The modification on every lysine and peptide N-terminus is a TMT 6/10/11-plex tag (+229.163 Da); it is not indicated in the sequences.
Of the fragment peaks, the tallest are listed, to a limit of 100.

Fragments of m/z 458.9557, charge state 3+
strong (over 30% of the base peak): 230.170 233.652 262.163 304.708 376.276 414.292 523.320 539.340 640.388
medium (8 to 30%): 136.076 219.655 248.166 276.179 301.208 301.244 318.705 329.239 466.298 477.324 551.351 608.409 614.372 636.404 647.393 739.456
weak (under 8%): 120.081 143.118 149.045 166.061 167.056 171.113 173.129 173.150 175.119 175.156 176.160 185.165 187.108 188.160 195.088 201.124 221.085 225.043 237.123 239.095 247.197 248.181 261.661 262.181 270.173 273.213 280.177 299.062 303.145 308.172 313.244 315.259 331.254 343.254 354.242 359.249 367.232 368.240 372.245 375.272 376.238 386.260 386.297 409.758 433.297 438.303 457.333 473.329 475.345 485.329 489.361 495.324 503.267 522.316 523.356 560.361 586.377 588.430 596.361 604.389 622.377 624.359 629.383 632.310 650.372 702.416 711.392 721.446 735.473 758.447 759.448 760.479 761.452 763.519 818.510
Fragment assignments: y1 +K at 376.28 | y2 +Y at 539.34 | y2(2+) at 270.17 | y3 +T at 640.39 | y4 +V at 739.46 | b1 +V at 329.24 | b2 +H at 466.30 | b2(2+) at 233.65 | b3 +G at 523.32 | b3(2+) at 262.16 | b4 +I at 636.40 | b4(2+) at 318.71 | b5 +V at 735.47 | b5(2+) at 368.24 | y1-17 at 359.25 | y2-17 at 522.32 | y2-17(2+) at 261.66 | y3-18 at 622.38 | y4-18 at 721.45 | b6-18 at 818.51 | b6-18(2+) at 409.76 | a1 at 301.24 | a2 at 438.30 | a3 at 495.32 | a4 at 608.41 | internal GI-28 at 143.12 | internal GI at 171.11 | internal VT-28 at 173.13 | internal HG at 195.09 | internal VT at 201.12 | internal HGI at 308.17 | Y immonium at 136.08 | whole tag at 230.17
Candidate: VHGIVTYK
Match probability: 0.99
PTMs: only the fixed ones; Elemental formula: C59[13C]8H109N13[15N]2O15; Calculated mass: 1373.8437 Da; Error: +1.2 ppm; Share of listed intensity explained: 63%; Cleavages seen: 7 of 7; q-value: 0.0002; Source protein: Cytochrome b-c1 complex subunit 8 (UQCR-Q, Q9VVH5); Location: 18-25; Measured neutral mass: 1373.845 Da

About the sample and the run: Species sampled: Drosophila melanogaster. The sample: run type: fraction series; strain: w1118; material: thorax (skeletal muscle), male; mixed conditions: age 1 week and 8 weeks; fraction: 11. Digestion protease: trypsin. The peptide ions were fragmented by HCD; the mass spectrometer was Orbitrap Fusion.